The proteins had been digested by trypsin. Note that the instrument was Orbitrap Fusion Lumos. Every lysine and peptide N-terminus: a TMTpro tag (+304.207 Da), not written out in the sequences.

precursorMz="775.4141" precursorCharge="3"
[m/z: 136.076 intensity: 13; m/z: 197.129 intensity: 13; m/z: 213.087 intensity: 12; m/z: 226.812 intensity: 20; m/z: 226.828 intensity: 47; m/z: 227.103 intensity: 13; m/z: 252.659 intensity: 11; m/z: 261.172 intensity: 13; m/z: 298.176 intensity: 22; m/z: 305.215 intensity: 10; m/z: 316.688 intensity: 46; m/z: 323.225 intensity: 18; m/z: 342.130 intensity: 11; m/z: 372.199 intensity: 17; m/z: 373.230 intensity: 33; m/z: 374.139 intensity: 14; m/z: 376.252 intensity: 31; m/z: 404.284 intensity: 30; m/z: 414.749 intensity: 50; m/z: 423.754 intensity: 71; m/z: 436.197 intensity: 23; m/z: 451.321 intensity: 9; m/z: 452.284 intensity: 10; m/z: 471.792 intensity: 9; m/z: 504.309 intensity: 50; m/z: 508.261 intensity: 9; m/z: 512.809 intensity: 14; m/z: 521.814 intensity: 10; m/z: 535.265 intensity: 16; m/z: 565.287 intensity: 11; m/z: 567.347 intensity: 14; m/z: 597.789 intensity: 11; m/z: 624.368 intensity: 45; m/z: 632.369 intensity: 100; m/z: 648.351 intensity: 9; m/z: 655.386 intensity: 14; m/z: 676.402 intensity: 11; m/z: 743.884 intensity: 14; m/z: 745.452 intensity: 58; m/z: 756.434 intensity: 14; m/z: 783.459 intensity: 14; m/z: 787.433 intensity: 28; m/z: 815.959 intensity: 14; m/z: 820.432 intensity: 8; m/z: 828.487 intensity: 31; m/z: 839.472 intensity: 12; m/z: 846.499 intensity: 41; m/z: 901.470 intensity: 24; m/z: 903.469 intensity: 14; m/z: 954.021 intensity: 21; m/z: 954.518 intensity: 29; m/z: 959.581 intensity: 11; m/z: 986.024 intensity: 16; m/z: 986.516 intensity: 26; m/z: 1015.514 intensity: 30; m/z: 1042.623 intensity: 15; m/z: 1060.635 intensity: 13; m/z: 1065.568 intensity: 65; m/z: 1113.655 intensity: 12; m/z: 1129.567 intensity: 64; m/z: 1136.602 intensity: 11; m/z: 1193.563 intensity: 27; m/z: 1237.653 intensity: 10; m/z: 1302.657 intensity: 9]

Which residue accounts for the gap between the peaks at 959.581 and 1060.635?
Taking the difference yields 101.054, in agreement with threonine (T), residue mass 101.048.

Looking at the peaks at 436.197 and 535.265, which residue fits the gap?
Gap: 99.068 | Match: valine (V) | Residue mass: 99.068

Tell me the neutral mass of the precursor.
Take the m/z, subtract 1.00728, multiply what remains by 3, and you get 2323.220 Da.

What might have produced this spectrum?
AQQLTLTAPEM(+15.99)TALVGGM(+15.99)R (prob. 0.99)

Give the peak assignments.
* 436.20 = y4
* 535.27 = y5
* 648.35 = y6
* 820.43 = y8
* 1193.56 = y11
* 376.25 = b1
* 504.31 = b2
* 632.37 = b3
* 745.45 = b4
* 846.50 = b5
* 959.58 = b6
* 1060.64 = b7
* 372.20 = y4-CH4SO
* 655.39 = y7-CH4SO
* 756.43 = y8-CH4SO
* 903.47 = y9-CH4SO
* 1129.57 = y11-CH4SO
* 828.49 = b5-H2O
* 1042.62 = b7-H2O
* 1113.66 = b8-H2O
* 374.14 = int. PEM(+15.99)
* 305.22 = intact tag

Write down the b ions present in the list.
b1, b2, b3, b4, b5, b6 and b7.

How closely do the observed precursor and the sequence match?
Compared with the calculated m/z (775.4140), the error amounts to +0.2 ppm.

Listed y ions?
y4, y5, y6, y8 and y11.

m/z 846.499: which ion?
Assignment for m/z 846.499: b5, i.e. the first 5 residues (AQQLT), charge 1+.